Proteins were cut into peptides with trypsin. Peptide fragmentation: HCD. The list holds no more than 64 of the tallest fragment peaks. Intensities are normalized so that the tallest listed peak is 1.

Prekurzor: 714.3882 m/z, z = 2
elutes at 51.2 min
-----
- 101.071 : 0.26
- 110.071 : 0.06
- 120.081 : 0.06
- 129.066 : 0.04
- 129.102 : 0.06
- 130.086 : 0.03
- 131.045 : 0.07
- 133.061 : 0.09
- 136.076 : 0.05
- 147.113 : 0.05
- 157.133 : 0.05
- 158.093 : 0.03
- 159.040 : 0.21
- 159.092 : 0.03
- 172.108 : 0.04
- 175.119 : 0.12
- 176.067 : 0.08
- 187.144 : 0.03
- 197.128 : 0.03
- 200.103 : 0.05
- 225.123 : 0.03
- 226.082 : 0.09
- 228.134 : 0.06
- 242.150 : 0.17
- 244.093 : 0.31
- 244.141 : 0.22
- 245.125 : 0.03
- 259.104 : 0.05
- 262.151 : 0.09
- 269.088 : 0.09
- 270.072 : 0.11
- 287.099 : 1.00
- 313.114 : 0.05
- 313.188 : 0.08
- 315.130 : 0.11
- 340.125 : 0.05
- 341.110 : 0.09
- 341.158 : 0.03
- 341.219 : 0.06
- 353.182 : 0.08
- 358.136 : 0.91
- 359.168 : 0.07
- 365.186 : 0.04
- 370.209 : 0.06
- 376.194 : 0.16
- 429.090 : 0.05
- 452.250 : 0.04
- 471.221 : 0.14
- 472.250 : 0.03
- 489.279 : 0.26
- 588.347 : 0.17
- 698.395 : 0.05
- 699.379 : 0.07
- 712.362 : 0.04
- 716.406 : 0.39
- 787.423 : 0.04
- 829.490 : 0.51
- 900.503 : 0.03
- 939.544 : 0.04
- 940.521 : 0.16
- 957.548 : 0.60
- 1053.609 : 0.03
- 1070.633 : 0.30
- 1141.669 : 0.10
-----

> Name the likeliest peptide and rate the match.
1) (+43.01)-DQALQLQVLNSR (0.99)

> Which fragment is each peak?
101.071 (Imm-Q) | 131.045 (a1+) | 158.093 (y1-NH3+) | 159.040 (b1+) | 172.108 (QA-CO internal) | 175.119 (y1+) | 200.103 (QA internal) | 228.134 (QV internal) | 242.150 (LQ internal) | 244.141 (y2-H2O+) | 245.125 (y2-NH3+) | 259.104 (a2+) | 262.151 (y2+) | 269.088 (b2-H2O+) | 270.072 (b2-NH3+) | 287.099 (b2+) | 313.188 (QAL internal) | 340.125 (b3-H2O+) | 341.110 (b3-NH3+) | 341.219 (LQV internal) | 358.136 (b3+) | 359.168 (y3-NH3+) | 370.209 (QLQ internal) | 376.194 (y3+) | 471.221 (b4+) | 472.250 (y4-NH3+) | 489.279 (y4+) | 588.347 (y5+) | 698.395 (y6-H2O+) | 699.379 (y6-NH3+) | 712.362 (b6+) | 716.406 (y6+) | 829.490 (y7+) | 939.544 (y8-H2O+) | 940.521 (y8-NH3+) | 957.548 (y8+) | 1053.609 (y9-NH3+) | 1070.633 (y9+) | 1141.669 (y10+)